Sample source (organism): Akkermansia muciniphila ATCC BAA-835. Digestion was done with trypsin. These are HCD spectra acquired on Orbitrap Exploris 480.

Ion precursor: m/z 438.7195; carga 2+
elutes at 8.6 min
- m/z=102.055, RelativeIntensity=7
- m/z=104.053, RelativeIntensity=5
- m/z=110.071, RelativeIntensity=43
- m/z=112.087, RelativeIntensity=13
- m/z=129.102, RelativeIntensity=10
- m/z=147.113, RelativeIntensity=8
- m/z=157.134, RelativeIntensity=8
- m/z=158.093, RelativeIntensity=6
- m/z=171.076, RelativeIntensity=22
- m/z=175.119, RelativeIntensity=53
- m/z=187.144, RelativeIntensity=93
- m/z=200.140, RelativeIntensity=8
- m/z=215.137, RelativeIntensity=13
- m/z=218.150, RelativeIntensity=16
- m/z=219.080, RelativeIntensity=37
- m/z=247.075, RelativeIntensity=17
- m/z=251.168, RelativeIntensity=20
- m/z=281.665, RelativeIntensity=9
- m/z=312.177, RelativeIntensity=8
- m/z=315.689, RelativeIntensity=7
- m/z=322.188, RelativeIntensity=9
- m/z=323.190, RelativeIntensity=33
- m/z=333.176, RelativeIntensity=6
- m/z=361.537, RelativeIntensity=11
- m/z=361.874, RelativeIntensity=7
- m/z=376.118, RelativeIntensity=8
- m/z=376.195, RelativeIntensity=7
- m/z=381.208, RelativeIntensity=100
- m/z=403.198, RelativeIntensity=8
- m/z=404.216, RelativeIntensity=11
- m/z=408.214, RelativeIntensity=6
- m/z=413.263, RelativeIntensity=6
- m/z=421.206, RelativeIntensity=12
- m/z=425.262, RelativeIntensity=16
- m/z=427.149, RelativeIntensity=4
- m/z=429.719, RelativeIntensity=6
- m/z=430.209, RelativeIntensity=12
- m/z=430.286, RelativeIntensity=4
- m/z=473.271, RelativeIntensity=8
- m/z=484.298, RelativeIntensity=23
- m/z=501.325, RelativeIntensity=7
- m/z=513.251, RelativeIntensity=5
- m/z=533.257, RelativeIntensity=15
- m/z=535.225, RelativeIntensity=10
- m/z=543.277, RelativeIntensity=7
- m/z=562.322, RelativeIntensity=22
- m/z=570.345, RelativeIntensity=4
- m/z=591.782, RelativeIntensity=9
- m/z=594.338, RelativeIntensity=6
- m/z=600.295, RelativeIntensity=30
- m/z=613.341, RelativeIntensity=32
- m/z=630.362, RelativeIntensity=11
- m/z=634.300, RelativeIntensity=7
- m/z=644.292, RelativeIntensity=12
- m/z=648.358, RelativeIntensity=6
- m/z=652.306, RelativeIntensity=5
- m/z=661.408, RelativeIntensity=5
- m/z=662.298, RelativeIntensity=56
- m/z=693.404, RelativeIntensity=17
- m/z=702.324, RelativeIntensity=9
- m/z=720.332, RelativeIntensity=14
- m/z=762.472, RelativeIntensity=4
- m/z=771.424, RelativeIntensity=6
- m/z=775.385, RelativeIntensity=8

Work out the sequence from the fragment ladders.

The precursor, m/z 438.7195 with charge state 2+, has neutral mass 875.424 Da.

y series (read from the C-terminus; start 19.018, water plus a proton):
y1 147.113: +128.095 = K
y2 218.150: +71.037 = A
y3 333.176: +115.026 = D
y4 404.216: +71.040 = A
y5 533.257: +129.041 = E
y6 662.298: +129.041 = E
y7 775.385: +113.087 = L/I
Between the last y ion and the whole peptide (MH+): 101.05 = T

For the matched peptide, TLEEADAK, the calculated mass is 875.424 Da. The masses do not tell L from I, so that choice is not read from the ladders.

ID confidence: very strong
Peak assignments:
102.055,imm. E
129.102,y1-H2O+
147.113,y1+
187.144,a2+
200.140,y2-H2O+
215.137,b2+
218.150,y2+
333.176,y3+
404.216,y4+
429.719,precursor-H2O++
430.209,precursor-NH3++
533.257,y5+
644.292,y6-H2O+
662.298,y6+
775.385,y7+